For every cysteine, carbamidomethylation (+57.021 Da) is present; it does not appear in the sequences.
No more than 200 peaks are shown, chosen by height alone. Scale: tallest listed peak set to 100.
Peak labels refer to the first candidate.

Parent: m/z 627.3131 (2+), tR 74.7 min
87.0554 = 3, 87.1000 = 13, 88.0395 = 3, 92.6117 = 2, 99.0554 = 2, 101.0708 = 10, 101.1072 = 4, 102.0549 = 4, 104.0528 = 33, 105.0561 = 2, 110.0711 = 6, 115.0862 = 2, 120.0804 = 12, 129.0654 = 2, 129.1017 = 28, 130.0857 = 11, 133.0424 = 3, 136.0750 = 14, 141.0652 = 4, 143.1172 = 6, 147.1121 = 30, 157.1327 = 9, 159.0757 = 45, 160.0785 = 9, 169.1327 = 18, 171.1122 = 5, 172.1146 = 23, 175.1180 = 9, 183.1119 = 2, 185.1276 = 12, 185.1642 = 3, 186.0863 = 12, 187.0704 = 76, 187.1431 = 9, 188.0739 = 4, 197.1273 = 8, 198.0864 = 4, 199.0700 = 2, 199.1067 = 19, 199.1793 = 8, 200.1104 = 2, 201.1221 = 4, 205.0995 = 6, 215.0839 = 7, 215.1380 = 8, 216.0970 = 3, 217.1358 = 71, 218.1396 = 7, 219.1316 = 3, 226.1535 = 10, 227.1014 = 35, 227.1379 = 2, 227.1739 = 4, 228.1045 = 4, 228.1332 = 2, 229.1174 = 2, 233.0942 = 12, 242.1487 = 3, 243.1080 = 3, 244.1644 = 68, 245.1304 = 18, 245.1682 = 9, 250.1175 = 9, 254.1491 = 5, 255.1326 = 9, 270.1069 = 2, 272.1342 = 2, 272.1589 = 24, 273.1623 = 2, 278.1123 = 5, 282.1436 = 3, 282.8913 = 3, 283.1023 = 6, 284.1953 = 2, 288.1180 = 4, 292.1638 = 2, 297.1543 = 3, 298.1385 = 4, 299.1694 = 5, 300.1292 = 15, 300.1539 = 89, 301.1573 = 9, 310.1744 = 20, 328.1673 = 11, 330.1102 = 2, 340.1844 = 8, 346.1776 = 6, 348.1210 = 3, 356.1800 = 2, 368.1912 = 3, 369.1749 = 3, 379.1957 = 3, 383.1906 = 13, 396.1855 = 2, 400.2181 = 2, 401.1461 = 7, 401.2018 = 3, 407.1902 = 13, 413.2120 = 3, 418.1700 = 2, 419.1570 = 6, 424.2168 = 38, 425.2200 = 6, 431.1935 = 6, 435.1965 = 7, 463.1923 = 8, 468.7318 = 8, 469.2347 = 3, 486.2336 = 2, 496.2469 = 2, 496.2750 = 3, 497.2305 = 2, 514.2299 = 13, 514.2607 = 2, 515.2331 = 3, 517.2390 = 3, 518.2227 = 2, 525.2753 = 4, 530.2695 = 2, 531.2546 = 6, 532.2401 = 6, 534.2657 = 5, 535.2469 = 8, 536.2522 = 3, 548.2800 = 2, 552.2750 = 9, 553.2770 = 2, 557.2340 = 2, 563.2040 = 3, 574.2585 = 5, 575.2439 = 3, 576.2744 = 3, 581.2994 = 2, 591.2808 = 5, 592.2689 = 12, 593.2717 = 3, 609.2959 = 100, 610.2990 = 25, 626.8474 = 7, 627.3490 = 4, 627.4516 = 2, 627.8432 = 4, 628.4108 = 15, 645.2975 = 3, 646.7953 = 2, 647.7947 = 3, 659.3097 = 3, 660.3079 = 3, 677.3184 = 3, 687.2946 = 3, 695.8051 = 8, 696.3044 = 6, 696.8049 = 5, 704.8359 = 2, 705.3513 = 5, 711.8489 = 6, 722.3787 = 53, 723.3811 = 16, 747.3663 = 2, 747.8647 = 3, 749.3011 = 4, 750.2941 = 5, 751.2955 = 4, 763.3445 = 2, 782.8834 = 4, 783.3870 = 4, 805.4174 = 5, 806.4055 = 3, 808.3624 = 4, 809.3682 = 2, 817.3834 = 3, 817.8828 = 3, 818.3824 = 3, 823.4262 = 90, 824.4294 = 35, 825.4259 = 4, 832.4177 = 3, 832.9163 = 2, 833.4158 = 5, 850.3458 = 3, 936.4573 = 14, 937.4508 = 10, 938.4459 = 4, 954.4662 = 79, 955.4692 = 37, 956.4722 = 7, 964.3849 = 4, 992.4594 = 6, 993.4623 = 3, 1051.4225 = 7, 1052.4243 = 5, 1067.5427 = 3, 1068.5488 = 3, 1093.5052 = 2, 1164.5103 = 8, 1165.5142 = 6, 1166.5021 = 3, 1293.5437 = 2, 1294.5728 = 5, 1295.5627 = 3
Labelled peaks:
87.0554: imm N
88.0395: a1
101.0708: imm Q
101.1072: imm K
104.0528: imm M
105.0561: imm M iso1
129.1017: y1-18
130.0857: y1-17
136.0750: imm Y
143.1172: int(IG-28)
147.1121: y1
157.1327: int(AI-28)
159.0757: a2
160.0785: a2 iso1
171.1122: int(IG)
185.1276: int(AI)
186.0863: int(GQ)
187.0704: b2
187.1431: int(TI-28)
188.0739: b2 iso1
197.1273: int(TI-18)
205.0995: int(MT-28)
215.0839: int(MT-18)
215.1380: int(TI)
217.1358: int(IM-28)
218.1396: int(IM-28) iso1
233.0942: int(MT)
243.1080: int(QN)
245.1304: int(IM)
250.1175: int(NY-28)
272.1589: a3
273.1623: a3 iso1
278.1123: int(NY)
282.1436: b3-18
292.1638: y2-18
299.1694: int(IGQ)
300.1292: int(GQN)
300.1539: b3
301.1573: b3 iso1
310.1744: y2
328.1673: int(IMT-18)
346.1776: int(IMT)
400.2181: int(TIGQ)
407.1902: y3-17
413.2120: int(IGQN)
424.2168: y3
425.2200: y3 iso1
431.1935: b4
463.1923: int(GQNY)
468.7318: y8-18(2+)
469.2347: y8-18(2+) iso1
514.2299: b5-18
515.2331: b5-18 iso1
525.2753: y9-18(2+)
532.2401: b5
534.2657: y4-18
535.2469: y4-17
536.2522: y4-17 iso1
552.2750: y4
553.2770: y4 iso1
592.2689: y5-17
593.2717: y5-17 iso1
609.2959: y5
610.2990: y5 iso1
705.3513: y6-17
722.3787: y6
723.3811: y6 iso1
805.4174: y7-18
806.4055: y7-17
823.4262: y7
824.4294: y7 iso1
825.4259: y7 iso2
936.4573: y8-18
954.4662: y8
955.4692: y8 iso1
956.4722: y8 iso2
1067.5427: y9
1068.5488: y9 iso1
Proposed sequence: DAIMTIGQNYK
Est. probability: 0.99
Other possibilities: n/a
Calculated mass: 1252.6122 Da
Taxon: Sparus aurata
Precursor neutral mass: 1252.612 Da

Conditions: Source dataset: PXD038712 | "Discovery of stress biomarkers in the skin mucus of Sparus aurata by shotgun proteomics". Biological source: Sparus aurata. Experimental condition: material: skin mucus; treatment: hypoxia. enzyme=trypsin. These spectra were measured on Q Exactive.